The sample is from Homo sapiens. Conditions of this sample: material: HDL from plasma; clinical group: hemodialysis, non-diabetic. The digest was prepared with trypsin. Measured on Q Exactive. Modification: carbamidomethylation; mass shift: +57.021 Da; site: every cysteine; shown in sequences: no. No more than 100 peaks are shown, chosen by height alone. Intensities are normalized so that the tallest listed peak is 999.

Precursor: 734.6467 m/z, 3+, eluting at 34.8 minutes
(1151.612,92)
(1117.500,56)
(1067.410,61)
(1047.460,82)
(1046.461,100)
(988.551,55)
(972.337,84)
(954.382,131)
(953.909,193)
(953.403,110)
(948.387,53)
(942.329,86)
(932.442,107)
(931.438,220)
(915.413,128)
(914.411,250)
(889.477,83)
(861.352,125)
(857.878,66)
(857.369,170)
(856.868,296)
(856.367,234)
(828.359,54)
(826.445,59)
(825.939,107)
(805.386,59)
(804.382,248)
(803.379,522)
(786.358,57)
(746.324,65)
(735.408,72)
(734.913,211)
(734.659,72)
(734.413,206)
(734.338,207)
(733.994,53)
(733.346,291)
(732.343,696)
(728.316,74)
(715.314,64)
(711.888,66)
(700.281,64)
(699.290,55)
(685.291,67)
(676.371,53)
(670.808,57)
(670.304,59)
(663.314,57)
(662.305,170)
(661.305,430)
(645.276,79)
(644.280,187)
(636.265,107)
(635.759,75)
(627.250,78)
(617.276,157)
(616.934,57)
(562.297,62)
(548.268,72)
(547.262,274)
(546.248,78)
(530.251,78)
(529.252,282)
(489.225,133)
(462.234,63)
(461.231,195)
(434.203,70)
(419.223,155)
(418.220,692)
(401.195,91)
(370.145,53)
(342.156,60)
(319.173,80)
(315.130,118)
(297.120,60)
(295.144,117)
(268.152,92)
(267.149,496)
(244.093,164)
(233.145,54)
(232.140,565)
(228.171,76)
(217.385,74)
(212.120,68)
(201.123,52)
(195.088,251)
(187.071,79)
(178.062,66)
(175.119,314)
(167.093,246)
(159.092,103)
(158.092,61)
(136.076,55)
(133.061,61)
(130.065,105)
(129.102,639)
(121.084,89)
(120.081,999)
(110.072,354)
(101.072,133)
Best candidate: FFGHGAEDSLADQAANEWGR plus an aluminium ion in place of three protons (+23.958 Da), site not determined
How sure: 90%
Protein match: Serum amyloid A-1 protein (SAA1, P0DJI8) | Residues: 86-105 | Measured neutral mass: 2200.918 Da
Peak labels: 101.072 is immonium Q; 110.072 is immonium H; 120.081 is immonium F; 121.084 is immonium F+i; 158.092 is y1-NH3; 159.092 is immonium W; 167.093 is int. GH-CO; 175.119 is y1; 187.071 is int. AD; 195.088 is int. GH; 201.123 is int. SL; 232.140 is y2; 233.145 is y2+i; 244.093 is int. DQ; 267.149 is a2; 268.152 is a2+i; 295.144 is b2; 315.130 is int. ADQ; 342.156 is int. FGH; 401.195 is y3-NH3; 418.220 is y3; 419.223 is y3+i; 461.231 is a4; 462.234 is a4+i; 489.225 is b4; 529.252 is y4-H2O; 530.251 is y4-H2O+i; 546.248 is b5; 547.262 is y4; 548.268 is y4+i; 627.250 is b12-H2O(2+); 644.280 is y5-NH3; 661.305 is y5; 662.305 is y5+i; 663.314 is y5+2i; 700.281 is b13(2+); 715.314 is y6-NH3; 728.316 is b7-H2O; 732.343 is y6; 733.346 is y6+i; 746.324 is b7; 786.358 is y7-NH3; 803.379 is y7; 804.382 is y7+i; 805.386 is y7+2i; 914.411 is y8-NH3; 915.413 is y8-NH3+i; 931.438 is y8; 932.442 is y8+i; 972.337 is b9; 1046.461 is y9; 1047.460 is y9+i; 1067.410 is b10-H2O; 1117.500 is y10